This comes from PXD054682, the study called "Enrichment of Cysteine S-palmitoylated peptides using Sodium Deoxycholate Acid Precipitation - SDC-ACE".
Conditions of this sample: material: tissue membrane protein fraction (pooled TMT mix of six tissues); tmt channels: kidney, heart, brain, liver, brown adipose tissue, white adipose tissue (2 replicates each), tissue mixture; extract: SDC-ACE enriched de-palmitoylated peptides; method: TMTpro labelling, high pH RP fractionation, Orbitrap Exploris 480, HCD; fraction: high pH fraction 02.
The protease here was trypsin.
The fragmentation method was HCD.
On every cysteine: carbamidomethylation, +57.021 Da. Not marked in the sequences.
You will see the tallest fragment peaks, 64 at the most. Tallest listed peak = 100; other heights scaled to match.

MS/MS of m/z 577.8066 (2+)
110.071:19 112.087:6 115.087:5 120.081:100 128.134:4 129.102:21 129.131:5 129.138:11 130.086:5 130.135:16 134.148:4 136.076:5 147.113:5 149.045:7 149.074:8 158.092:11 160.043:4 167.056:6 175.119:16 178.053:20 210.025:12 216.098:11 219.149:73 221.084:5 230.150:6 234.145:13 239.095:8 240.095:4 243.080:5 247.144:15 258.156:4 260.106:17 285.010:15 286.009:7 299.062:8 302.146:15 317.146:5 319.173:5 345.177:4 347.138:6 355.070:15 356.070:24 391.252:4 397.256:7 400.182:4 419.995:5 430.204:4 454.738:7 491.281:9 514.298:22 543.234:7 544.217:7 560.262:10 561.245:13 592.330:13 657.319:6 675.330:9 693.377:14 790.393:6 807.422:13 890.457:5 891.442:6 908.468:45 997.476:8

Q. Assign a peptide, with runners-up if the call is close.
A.
* FVTNTTKESK | 0.99

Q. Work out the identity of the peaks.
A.
120.081: immonium F
129.102: y1-H2O
130.086: y1-NH3
147.113: y1
216.098: internal-TN
219.149: a2
230.150: internal-TK
234.145: y2
247.144: b2
317.146: internal-TNT
345.177: y3-H2O
454.738: y8 2+
491.281: y4
592.330: y5
693.377: y6
790.393: y7-NH3
807.422: y7
890.457: y8-H2O
891.442: y8-NH3
908.468: y8